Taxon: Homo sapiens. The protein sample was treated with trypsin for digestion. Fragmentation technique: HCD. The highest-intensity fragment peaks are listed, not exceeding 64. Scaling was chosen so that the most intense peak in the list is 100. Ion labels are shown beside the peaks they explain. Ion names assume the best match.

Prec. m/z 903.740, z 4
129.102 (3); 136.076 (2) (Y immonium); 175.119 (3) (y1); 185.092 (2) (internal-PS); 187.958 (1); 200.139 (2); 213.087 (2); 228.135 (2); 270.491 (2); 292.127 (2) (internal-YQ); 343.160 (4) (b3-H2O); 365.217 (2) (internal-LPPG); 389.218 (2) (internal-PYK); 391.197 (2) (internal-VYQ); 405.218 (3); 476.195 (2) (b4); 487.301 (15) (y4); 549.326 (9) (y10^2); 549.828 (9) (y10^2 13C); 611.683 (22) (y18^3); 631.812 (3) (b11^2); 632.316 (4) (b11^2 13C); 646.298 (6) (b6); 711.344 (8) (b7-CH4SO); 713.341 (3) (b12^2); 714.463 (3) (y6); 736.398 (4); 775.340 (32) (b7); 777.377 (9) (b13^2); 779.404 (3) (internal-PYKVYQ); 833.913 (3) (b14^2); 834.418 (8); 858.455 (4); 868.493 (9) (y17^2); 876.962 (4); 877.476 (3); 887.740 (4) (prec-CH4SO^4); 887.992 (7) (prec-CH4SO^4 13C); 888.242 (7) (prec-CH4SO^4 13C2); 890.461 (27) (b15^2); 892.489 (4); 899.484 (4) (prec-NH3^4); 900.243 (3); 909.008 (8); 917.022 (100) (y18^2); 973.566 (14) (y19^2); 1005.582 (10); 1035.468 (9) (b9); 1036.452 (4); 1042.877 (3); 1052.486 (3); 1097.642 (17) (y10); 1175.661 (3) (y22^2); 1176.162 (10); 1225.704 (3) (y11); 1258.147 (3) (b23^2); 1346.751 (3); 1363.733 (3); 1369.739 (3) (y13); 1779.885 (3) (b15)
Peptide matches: {"GRM(+15.99)DVAEPYKVYQLLPPGIVSGQPGTQKVPSKR": 0.99}
PTMs: oxidation on M3 | Explained intensity: 80% | Backbone bonds with an ion: 16 of 32 | From protein: Interferon regulatory factor 9 (IRF9, Q00978) | Species: Homo sapiens | Precursor neutral mass: 3610.931 Da